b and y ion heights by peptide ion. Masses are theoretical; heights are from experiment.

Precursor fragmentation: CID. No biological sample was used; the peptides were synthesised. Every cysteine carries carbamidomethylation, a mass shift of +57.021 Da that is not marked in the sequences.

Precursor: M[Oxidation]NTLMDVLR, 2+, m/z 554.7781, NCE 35
175.119	0.126 y(1)
262.086	0.625 b(2)
288.203	0.294 y(2)
317.173	0.013 y(5)++
363.133	0.336 b(3)
387.271	0.284 y(3)
424.239	0.042 y(7)++
476.217	0.243 b(4)
481.260	0.022 y(8)++
502.298	0.547 y(4)
607.258	0.128 b(5)
633.339	1.000 y(5)
722.285	0.123 b(6)
746.423	0.887 y(6)
821.353	0.079 b(7)
847.471	0.664 y(7)
934.437	0.157 b(8)
961.514	0.587 y(8)

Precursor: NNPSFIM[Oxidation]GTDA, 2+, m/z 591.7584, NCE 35
205.082	0.124 y(2)
229.093	0.064 b(2)
306.130	0.018 y(3)
326.146	0.018 b(3)
363.151	0.256 y(4)
413.178	0.142 b(4)
510.186	0.955 y(5)
560.246	0.297 b(5)
623.271	0.500 y(6)
673.330	1.000 b(6)
770.339	0.220 y(7)
820.366	0.526 b(7)
857.371	0.010 y(8)
877.387	0.029 b(8)
954.424	0.141 y(9)
978.435	0.323 b(9)
1068.467	0.003 y(10)
1093.462	0.028 b(10)

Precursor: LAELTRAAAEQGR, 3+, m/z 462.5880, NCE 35
175.119	0.006 y(1)
180.603	0.004 y(3)++
185.128	0.560 b(2)
232.140	0.048 y(2)
245.124	0.014 y(4)++
280.643	0.086 y(5)++
314.171	0.202 b(3)
316.162	0.036 y(6)++
342.706	0.106 b(6)++
351.680	0.012 y(7)++
360.199	0.163 y(3)
378.224	0.098 b(7)++
413.743	0.272 b(8)++
427.255	0.106 b(4)
429.731	0.168 y(8)++
449.261	0.113 b(9)++
480.254	0.879 y(9)++
489.242	0.209 y(4)
513.783	0.119 b(10)++
528.303	0.039 b(5)
536.797	1.000 y(10)++
560.279	0.426 y(5)
577.812	0.056 b(11)++
601.318	0.202 y(11)++
606.323	0.009 b(12)++
631.316	0.078 y(6)
636.836	0.855 y(12)++
684.404	0.018 b(6)
702.353	0.075 y(7)
755.441	0.046 b(7)
826.478	0.063 b(8)
897.515	0.020 b(9)
1026.558	0.003 b(10)

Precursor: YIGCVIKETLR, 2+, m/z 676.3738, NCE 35
277.155	0.094 b(2)
288.203	0.033 y(2)
323.698	0.006 y(5)++
334.176	0.038 b(3)
380.240	0.012 y(6)++
389.251	0.185 y(3)
429.774	0.032 y(7)++
482.252	0.007 b(8)++
494.207	0.072 b(4)
509.789	0.162 y(8)++
518.293	0.342 y(4)
532.776	0.019 b(9)++
538.300	1.000 y(9)++
589.318	0.018 b(10)++
593.275	0.102 b(5)
594.842	0.369 y(10)++
646.388	0.580 y(5)
706.359	0.068 b(6)
759.472	0.686 y(6)
834.454	0.038 b(7)
858.541	0.370 y(7)
963.497	0.097 b(8)
1018.571	0.083 y(8)
1064.544	0.036 b(9)
1075.593	0.730 y(9)
1177.629	0.073 b(10)
1188.677	0.013 y(10)

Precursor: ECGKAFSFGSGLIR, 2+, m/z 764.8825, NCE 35
288.203	0.032 y(2)
290.081	0.027 b(2)
347.102	0.016 b(3)
375.219	0.005 y(7)++
390.671	0.002 b(7)++
401.287	0.016 y(3)
458.309	0.074 y(4)
464.205	0.003 b(8)++
475.197	0.040 b(4)
492.269	0.003 y(9)++
527.788	0.014 y(10)++
536.232	0.004 b(10)++
545.341	0.067 y(5)
546.234	0.105 b(5)
591.835	0.091 y(11)++
602.362	0.358 y(6)
620.346	0.267 y(12)++
693.302	0.115 b(6)
700.361	0.435 y(13)++
749.430	0.294 y(7)
780.334	0.026 b(7)
836.462	0.745 y(8)
927.403	0.043 b(8)
983.531	0.862 y(9)
984.424	0.433 b(9)
1054.568	1.000 y(10)
1071.456	0.020 b(10)
1128.478	0.007 b(11)
1182.663	0.041 y(11)
1239.684	0.110 y(12)
1241.562	0.025 b(12)
1354.646	0.048 b(13)
1399.715	0.004 y(13)

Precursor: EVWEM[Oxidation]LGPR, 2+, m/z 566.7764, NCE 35
175.119	0.040 y(1)
229.118	0.076 b(2)
272.172	0.521 y(2)
295.160	0.002 y(5)++
329.193	1.000 y(3)
359.681	0.013 y(6)++
415.198	0.029 b(3)
442.277	0.347 y(4)
452.721	0.977 y(7)++
502.255	0.017 y(8)++
544.240	0.034 b(4)
589.313	0.353 y(5)
691.276	0.044 b(5)
718.355	0.377 y(6)
804.360	0.159 b(6)
861.381	0.166 b(7)
904.435	0.392 y(7)
958.434	0.010 b(8)
1003.503	0.001 y(8)

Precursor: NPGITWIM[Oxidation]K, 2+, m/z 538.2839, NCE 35
212.103	0.103 b(2)
269.124	0.140 b(3)
294.148	0.064 y(2)
297.159	0.003 y(4)++
347.683	0.016 y(5)++
382.208	0.155 b(4)
404.225	0.005 y(6)++
407.232	0.091 y(3)
432.736	0.055 y(7)++
481.262	1.000 y(8)++
483.256	0.079 b(5)
593.312	0.216 y(4)
669.336	0.026 b(6)
694.359	0.766 y(5)
782.420	0.037 b(7)
807.443	0.182 y(6)
864.465	0.286 y(7)
929.455	0.085 b(8)
961.518	0.031 y(8)

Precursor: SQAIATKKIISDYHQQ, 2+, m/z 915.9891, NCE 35
275.135	0.026 y(2)
287.135	0.055 b(3)
400.219	0.030 b(4)
412.194	0.098 y(3)
471.256	0.025 b(5)
471.293	0.025 b(9)++
502.246	0.008 y(8)++
566.293	0.012 y(9)++
571.351	0.013 b(11)++
572.304	0.055 b(6)
575.257	0.428 y(4)
630.341	0.001 y(10)++
680.865	0.021 y(11)++
690.284	0.107 y(5)
700.399	0.078 b(7)
710.396	0.003 b(13)++
716.383	0.059 y(12)++
772.925	0.051 y(13)++
777.316	0.386 y(6)
778.925	0.183 b(14)++
808.444	0.065 y(14)++
828.494	0.188 b(8)
842.954	1.000 b(15)++
872.473	0.048 y(15)++
890.400	0.233 y(7)
941.578	0.193 b(9)
1003.484	0.220 y(8)
1054.662	0.405 b(10)
1131.579	0.324 y(9)
1141.694	0.089 b(11)
1256.721	0.680 b(12)
1259.674	0.107 y(10)
1360.722	0.124 y(11)
1419.784	0.128 b(13)
1431.759	0.123 y(12)
1544.843	0.018 y(13)
1556.843	0.191 b(14)
1615.880	0.008 y(14)
1684.902	0.002 b(15)

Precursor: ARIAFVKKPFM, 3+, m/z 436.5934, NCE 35
150.058	0.216 y(1)
171.118	0.008 b(3)++
206.637	0.013 b(4)++
228.146	0.075 b(2)
280.171	0.042 b(5)++
297.127	0.077 y(2)
325.688	0.123 y(5)++
329.705	0.038 b(6)++
341.230	0.065 b(3)
375.223	0.163 y(6)++
394.180	0.245 y(3)
412.267	0.466 b(4)
448.757	0.158 y(7)++
457.800	0.191 b(8)++
484.275	0.038 y(8)++
506.327	0.173 b(9)++
522.274	0.491 y(4)
540.817	0.103 y(9)++
559.335	1.000 b(5)
579.861	0.936 b(10)++
650.369	0.576 y(5)
658.404	0.395 b(6)
749.438	0.104 y(6)
786.498	0.170 b(7)
896.506	0.034 y(7)
914.593	0.097 b(8)
967.543	0.002 y(8)

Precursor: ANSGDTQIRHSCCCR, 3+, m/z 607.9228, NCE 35
175.119	0.001 y(1)
186.087	0.033 b(2)
248.094	0.003 y(3)++
273.119	0.019 b(3)
328.109	0.002 y(4)++
330.141	0.003 b(4)
335.150	0.003 y(2)
371.625	0.013 y(5)++
440.155	0.024 y(6)++
445.168	0.024 b(5)
472.233	0.002 b(9)++
495.180	0.011 y(3)
518.205	0.117 y(7)++
540.763	0.275 b(10)++
546.215	0.231 b(6)
574.747	0.082 y(8)++
584.279	0.236 b(11)++
638.776	0.053 y(9)++
655.211	0.020 y(4)
664.294	0.003 b(12)++
674.274	0.003 b(7)
689.300	0.316 y(10)++
742.243	0.040 y(5)
744.309	0.005 b(13)++
746.814	0.112 y(11)++
775.324	0.426 y(12)++
787.358	0.010 b(8)
818.841	1.000 y(13)++
824.325	0.010 b(14)++
875.862	0.031 y(14)++
879.302	0.013 y(6)
943.459	0.005 b(9)
1080.518	0.002 b(10)

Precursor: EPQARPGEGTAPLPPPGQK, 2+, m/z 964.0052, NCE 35
275.171	0.001 y(2)
332.193	0.010 y(3)
355.161	0.005 b(3)
429.246	0.059 y(4)
503.290	0.007 y(10)++
512.246	0.003 b(10)++
526.298	0.183 y(5)
582.299	0.044 b(5)
596.291	0.003 b(12)++
596.322	0.003 y(12)++
623.351	0.783 y(6)
652.833	0.005 b(13)++
673.359	0.008 y(14)++
679.352	0.006 b(6)
701.360	0.006 b(14)++
736.374	0.039 b(7)
736.435	0.039 y(7)
751.410	0.011 y(15)++
786.928	0.027 y(16)++
798.412	0.014 b(16)++
833.488	0.095 y(8)
850.958	0.086 y(17)++
865.416	0.099 b(8)
890.952	0.096 b(18)++
899.484	1.000 y(18)++
904.525	0.031 y(9)
922.438	0.023 b(9)
1005.573	0.016 y(10)
1023.485	0.015 b(10)
1062.594	0.106 y(11)
1094.522	0.090 b(11)
1191.575	0.008 b(12)
1191.637	0.008 y(12)
1248.658	0.003 y(13)
1304.659	0.724 b(13)
1345.711	0.111 y(14)
1401.712	0.063 b(14)
1498.765	0.014 b(15)
1501.812	0.011 y(15)
1572.849	0.007 y(16)
1595.818	0.002 b(16)
1652.839	0.006 b(17)
1780.898	0.011 b(18)